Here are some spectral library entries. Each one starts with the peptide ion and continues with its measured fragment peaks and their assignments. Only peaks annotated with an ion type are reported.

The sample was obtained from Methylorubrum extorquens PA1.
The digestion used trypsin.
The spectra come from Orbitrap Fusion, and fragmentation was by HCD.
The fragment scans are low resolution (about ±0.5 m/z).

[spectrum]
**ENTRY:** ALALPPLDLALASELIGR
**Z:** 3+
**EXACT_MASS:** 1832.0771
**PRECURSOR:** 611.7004
# mz | Abundance | assignment
157.10 | 266 | y1-H2O+ or a2+
185.17 | 380 | b2+
256.16 | 597 | b3+
345.14 | 127 | y3+
369.18 | 156 | b4+
522.22 | 108 | y10++
580.59 | 145 | b12++
587.47 | 201 | y5+
674.53 | 342 | y6+
684.86 | 107 | y13++
733.18 | 1000 | y14++
830.34 | 130 | b17++
Confidence: confident, 99%

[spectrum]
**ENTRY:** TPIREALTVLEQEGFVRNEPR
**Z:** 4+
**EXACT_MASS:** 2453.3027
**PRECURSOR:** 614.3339
# mz | Abundance | assignment
120.19 | 83 | imm. F
272.20 | 407 | y2+
385.76 | 98 | y6++
391.29 | 85 | b7++
441.78 | 129 | b8++
468.27 | 147 | b4+
487.92 | 189 | y8++
552.35 | 222 | y9++
616.42 | 371 | y10++
654.40 | 81 | y5-NH3+
668.38 | 92 | b6+
680.98 | 788 | y11++
737.48 | 1000 | y12++
781.55 | 184 | b7+
786.93 | 178 | y13++
837.61 | 210 | y14++
864.56 | 117 | b8-H2O+
882.60 | 218 | b8+
981.66 | 130 | b9+
Confidence: confident, 99%

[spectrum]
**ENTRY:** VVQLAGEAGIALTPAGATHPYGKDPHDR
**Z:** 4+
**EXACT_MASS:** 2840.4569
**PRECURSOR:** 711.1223
# mz | Abundance | assignment
158.08 | 121 | y1-NH3+
171.15 | 158 | a2+
175.17 | 123 | y1+
199.26 | 122 | b2+
327.17 | 220 | b3+
412.35 | 73 | a4+
524.24 | 287 | y4+
525.26 | 124 | y4+ isotope
574.30 | 108 | y16+++
612.56 | 95 | b13++
662.19 | 64 | y11++
697.45 | 91 | b7+
706.88 | 117 | parent-H2O++++
761.57 | 91 | y14++
810.18 | 1000 | y15++
916.84 | 112 | y17++
952.47 | 118 | y18++
1009.69 | 162 | b11+ or b21++
Confidence: confident, 99%